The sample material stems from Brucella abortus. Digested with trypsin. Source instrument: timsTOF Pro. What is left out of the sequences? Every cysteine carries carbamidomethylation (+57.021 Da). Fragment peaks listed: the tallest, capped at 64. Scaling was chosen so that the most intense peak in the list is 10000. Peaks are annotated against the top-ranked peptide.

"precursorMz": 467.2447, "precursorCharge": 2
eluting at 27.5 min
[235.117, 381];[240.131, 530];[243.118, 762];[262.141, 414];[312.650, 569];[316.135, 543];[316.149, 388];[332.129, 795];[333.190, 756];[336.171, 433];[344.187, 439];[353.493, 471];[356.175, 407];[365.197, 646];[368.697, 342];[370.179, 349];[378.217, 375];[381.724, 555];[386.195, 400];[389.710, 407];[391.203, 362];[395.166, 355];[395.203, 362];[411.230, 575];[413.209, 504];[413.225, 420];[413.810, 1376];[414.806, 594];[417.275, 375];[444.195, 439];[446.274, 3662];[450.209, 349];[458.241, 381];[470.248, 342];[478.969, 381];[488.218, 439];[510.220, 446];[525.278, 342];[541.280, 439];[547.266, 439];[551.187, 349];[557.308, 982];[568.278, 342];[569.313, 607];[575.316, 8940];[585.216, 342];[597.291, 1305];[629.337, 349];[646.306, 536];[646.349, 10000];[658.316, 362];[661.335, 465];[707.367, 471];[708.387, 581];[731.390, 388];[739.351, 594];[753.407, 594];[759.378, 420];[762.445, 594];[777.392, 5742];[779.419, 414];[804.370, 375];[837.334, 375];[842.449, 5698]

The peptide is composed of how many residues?
Peptide length = 9 residues.

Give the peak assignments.
y3 +TGR = 333.190, y4 +L = 446.274, y5 +E = 575.316, y6 +A = 646.349, y7 +M = 777.392, b5 = 488.218, b8 +LTG = 759.378, y5-H2O = 557.308, y6-NH3 = 629.337, parent-H2O++ = 458.241, internal-MAE = 332.129

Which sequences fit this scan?
GVMAELTGR
Confidence in the match: confident, 99%